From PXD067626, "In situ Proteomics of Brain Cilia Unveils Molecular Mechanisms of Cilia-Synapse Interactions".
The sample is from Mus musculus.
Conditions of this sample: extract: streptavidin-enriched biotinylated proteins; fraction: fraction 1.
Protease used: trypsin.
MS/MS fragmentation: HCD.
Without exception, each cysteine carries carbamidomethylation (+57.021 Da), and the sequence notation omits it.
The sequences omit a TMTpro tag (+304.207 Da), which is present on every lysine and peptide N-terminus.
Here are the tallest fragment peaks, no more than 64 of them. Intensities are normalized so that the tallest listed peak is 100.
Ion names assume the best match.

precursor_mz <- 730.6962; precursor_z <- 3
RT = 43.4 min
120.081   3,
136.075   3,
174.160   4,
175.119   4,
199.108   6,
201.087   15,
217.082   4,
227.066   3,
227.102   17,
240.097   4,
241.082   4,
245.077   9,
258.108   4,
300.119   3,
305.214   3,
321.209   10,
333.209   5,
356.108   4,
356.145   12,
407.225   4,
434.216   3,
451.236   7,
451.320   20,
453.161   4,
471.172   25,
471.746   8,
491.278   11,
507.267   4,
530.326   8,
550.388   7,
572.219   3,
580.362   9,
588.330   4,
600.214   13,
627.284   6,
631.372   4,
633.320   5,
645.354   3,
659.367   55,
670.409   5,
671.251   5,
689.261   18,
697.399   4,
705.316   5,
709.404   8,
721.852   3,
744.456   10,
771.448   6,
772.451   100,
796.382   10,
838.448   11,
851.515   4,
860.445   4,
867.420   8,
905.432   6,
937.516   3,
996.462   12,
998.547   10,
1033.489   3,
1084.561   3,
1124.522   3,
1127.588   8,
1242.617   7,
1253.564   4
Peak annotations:
451.32 y1 +K
580.36 y2 +E
709.40 y3 +E
838.45 y4 +E
937.52 y5 +V
796.38 b4
867.42 b5 +A
996.46 b6 +E
1124.52 b7 +Q
1253.56 b8 +E
305.21 intact tag
What it could be: {"CTTEAEQEVEEEK": "secure"}
Modifications: only the fixed ones; Elemental formula: C78[13C]14H150N18[15N]4O36S; Calculated mass: 2189.0655 Da; Mass error: +0.6 ppm; Matched intensity: 16%; Bond coverage: 9 of 12; Organism: Mus musculus; Neutral mass: 2189.067 Da; Order not shown by the fragments: C1-E4